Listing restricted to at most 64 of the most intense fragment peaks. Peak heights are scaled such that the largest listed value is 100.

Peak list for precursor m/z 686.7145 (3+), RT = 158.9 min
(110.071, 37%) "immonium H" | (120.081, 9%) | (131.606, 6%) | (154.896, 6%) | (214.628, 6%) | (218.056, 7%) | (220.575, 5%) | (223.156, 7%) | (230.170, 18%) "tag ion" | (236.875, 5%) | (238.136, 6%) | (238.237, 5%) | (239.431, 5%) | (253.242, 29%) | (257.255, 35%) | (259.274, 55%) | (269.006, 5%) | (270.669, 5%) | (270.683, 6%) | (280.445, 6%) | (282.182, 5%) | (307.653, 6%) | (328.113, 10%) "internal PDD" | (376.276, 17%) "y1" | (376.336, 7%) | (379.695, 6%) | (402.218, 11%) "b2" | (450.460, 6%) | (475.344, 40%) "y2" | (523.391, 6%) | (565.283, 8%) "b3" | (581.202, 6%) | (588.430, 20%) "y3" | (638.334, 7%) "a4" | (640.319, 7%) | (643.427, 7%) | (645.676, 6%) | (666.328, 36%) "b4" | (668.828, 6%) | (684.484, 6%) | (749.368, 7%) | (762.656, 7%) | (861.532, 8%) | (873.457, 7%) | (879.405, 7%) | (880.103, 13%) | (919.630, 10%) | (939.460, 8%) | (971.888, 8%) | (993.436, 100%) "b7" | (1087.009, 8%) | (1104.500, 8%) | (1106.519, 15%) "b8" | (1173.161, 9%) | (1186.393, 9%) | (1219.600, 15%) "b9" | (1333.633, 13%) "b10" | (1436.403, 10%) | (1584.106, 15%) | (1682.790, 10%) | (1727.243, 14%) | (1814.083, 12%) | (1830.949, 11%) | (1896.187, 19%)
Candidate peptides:
1. [TMT6plex]-GDYTPDDILNHIVK[TMT6plex], probability 99%
Modifications: a TMT 6/10/11-plex tag on the N-terminus and a TMT 6/10/11-plex tag on K14 | Chemical formula: C87[13C]8H150N20[15N]2O28 | Precursor mass error: +0.9 ppm | Backbone bonds with an ion: 10 of 13 | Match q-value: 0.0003 | From protein: Cholesterol 24-hydroxylase (MGAL_10B074565, A0A8B6F7M3) | Precursor neutral mass: 2057.122 Da | Residues whose order the peaks leave open: G1-D2, P5-D7

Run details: Sample species: Mytilus galloprovincialis. The sample: run type: fraction series; material: gills; mixed conditions: control, solvent control (acetone) and TDCPP 10 µg/L at 7 and 28 days; extract: high pH reversed-phase peptide fraction; fraction: fraction 6. The sample was digested using trypsin. Acquisition instrument: LTQ Orbitrap Elite.